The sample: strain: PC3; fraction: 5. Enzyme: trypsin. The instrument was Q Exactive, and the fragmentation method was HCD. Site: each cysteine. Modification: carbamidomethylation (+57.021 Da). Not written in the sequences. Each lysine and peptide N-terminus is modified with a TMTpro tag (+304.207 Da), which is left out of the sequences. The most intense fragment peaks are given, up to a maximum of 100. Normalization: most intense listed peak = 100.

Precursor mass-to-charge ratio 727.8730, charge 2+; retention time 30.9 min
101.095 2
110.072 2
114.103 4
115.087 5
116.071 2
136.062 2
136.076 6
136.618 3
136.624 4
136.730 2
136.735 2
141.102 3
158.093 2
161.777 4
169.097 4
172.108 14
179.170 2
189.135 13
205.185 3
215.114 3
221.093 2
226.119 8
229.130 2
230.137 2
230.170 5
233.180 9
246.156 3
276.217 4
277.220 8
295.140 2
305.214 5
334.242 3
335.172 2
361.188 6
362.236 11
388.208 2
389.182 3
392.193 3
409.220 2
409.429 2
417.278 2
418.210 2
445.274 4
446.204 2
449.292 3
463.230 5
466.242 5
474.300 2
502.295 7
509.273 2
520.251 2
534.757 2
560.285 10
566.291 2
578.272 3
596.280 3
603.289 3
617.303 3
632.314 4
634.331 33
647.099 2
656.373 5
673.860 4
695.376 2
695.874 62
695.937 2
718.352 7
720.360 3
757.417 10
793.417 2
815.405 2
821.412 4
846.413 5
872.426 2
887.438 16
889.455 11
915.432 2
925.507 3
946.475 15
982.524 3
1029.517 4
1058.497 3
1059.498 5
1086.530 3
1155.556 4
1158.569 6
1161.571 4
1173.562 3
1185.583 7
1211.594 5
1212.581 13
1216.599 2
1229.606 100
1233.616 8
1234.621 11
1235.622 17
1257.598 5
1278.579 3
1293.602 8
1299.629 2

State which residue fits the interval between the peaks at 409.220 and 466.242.
The step is 57.022; glycine (G) has residue mass 57.021 and matches it.

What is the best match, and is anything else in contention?
GM(ox)GPGTPAGYGR(me)
ID confidence: highly likely, 90%
Other possibilities: none found

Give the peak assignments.
Imm-Y at 136.08; y1-NH3+ at 172.11; y1+ at 189.14; internal-PAG at 226.12; y2-NH3+ at 229.13; y2+ at 246.16; intact tag at 305.21; a1+ at 334.24; b1+ at 362.24; internal-PAGY at 389.18; y3-NH3+ at 392.19; y3+ at 409.22; b2-CH4SO+ at 445.27; internal-PAGYG at 446.20; y4+ at 466.24; b3-CH4SO+ at 502.30; b2+ at 509.27; y5-NH3+ at 520.25; b3+ at 566.29; y6-NH3+ at 617.30; y6+ at 634.33; b5-CH4SO+ at 656.37; precursor-CH4SO++ at 695.87; y7-NH3+ at 718.35; b6-CH4SO+ at 757.42; a6+ at 793.42; b6+ at 821.41; y9-NH3+ at 872.43; y9+ at 889.46; b8-CH4SO+ at 925.51; y10+ at 946.48; b9-CH4SO+ at 982.52; y11-CH4SO+ at 1029.52